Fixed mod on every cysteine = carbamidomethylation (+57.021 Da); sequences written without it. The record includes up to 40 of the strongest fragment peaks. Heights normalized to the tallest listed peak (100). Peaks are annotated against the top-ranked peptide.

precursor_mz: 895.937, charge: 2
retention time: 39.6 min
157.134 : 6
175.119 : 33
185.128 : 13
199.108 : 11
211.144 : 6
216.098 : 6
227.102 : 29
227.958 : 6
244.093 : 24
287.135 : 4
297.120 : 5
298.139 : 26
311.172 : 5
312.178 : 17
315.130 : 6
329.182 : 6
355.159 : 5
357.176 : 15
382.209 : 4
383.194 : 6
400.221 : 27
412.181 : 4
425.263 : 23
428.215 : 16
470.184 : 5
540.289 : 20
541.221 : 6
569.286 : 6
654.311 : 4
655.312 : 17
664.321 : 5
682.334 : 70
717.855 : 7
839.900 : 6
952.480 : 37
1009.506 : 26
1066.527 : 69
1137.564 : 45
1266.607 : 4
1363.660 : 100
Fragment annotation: 157.134 is a2; 175.119 is y1; 185.128 is b2; 199.108 is internal PE-CO; 227.102 is internal PE; 244.093 is internal AN[Deamidated]G; 298.139 is internal APE; 312.178 is y2; 315.130 is internal AN[Deamidated]GA; 329.182 is a4; 355.159 is internal GAPE; 357.176 is b4; 400.221 is a5; 412.181 is internal PEAGG; 425.263 is y3; 428.215 is b5; 540.289 is y4; 569.286 is y11^2; 654.311 is b7; 655.312 is y5; 682.334 is y13^2; 717.855 is y14^2; 952.480 is y8; 1009.506 is y9; 1066.527 is y10; 1137.564 is y11; 1266.607 is y12; 1363.660 is y13
Proposed peptides: {"LAN[Deamidated]GAPEAGGPSLDDIHR": 0.95}
Mods: deamidation on N3
Chemical formula: C75H119N23O28
Theoretical neutral mass: 1789.8595 Da
Share of listed intensity explained: 91%
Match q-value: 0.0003
Protein: Pyridine nucleotide-disulphide oxidoreductase (MXAN_3962, Q1D5D1)
Organism: Myxococcus xanthus

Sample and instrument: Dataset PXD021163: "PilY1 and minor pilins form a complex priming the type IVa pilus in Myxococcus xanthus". The sample was sourced from Myxococcus xanthus DK 1622. Experimental condition: strain: DK1622 derivative. The proteins were cleaved with trypsin. Instrument of acquisition: Q Exactive.